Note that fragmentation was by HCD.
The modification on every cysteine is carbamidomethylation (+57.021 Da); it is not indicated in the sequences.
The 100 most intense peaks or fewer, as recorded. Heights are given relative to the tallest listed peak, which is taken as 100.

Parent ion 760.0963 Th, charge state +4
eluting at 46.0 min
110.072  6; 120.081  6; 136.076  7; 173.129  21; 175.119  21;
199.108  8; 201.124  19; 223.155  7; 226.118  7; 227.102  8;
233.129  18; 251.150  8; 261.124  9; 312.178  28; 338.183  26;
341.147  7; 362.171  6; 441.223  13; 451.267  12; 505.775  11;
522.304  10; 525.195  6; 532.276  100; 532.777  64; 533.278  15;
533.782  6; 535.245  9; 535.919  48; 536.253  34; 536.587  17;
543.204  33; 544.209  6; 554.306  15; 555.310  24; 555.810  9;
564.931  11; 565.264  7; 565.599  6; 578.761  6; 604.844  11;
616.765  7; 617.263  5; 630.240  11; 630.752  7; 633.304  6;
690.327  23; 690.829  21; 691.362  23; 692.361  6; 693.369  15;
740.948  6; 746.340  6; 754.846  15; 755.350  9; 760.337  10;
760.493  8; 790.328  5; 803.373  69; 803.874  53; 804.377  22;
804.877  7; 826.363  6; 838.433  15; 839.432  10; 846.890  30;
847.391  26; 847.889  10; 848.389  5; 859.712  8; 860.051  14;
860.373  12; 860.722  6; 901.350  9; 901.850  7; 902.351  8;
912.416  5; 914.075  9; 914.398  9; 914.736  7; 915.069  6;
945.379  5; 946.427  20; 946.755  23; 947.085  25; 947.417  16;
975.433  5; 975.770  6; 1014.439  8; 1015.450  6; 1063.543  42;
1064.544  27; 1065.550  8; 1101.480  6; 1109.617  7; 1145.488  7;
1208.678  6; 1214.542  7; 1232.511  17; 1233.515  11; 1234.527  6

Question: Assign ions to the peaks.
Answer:
175.119 y1 +R
312.178 y2 +H
441.223 y3 +E
554.306 y4 +L
691.362 y5 +H
838.433 y6 +F
1063.543 y8 +PQ
532.276 y8++
633.304 y10++ +SD
690.327 y11++ +N
754.846 y12++ +E
803.373 y13++ +P
535.919 y13+++
846.890 y14++ +S
564.931 y14+++
912.416 y15++ +M
1101.480 b8
1214.542 b9 +L
746.340 y12-NH3++
201.124 a2
199.108 internal PE-CO
223.155 internal HL-CO
226.118 internal PQ
227.102 internal PE
251.150 internal HL
341.147 internal PEN
543.204 internal PENSD
110.072 imm. H
120.081 imm. F
136.076 imm. Y
532.777 y8++ isotope
533.278 y8++ 2nd isotope
533.782 y8++ 3rd isotope
536.253 y13+++ isotope
536.587 y13+++ 2nd isotope
544.209 internal PENSD isotope
565.264 y14+++ isotope
565.599 y14+++ 2nd isotope
690.829 y11++ isotope
692.361 y5 isotope
755.350 y12++ isotope
803.874 y13++ isotope
804.377 y13++ 2nd isotope
804.877 y13++ 3rd isotope
839.432 y6 isotope
847.391 y14++ isotope
847.889 y14++ 2nd isotope
848.389 y14++ 3rd isotope
1064.544 y8 isotope
1065.550 y8 2nd isotope

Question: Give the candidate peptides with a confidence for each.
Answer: [Acetyl]-VSEYTYRCLMSPENSDPQFHLEHR
Confidence: 99%
Other possibilities: n/a

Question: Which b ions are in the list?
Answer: b8 and b9.

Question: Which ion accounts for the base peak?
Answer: Ion: y8++. m/z: 532.276. Corresponds to the last 8 residues (PQFHLEHR), charge 2+.

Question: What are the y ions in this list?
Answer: y1, y2, y3, y4, y5, y6, y8, y10, y11, y12, y13, y14 and y15.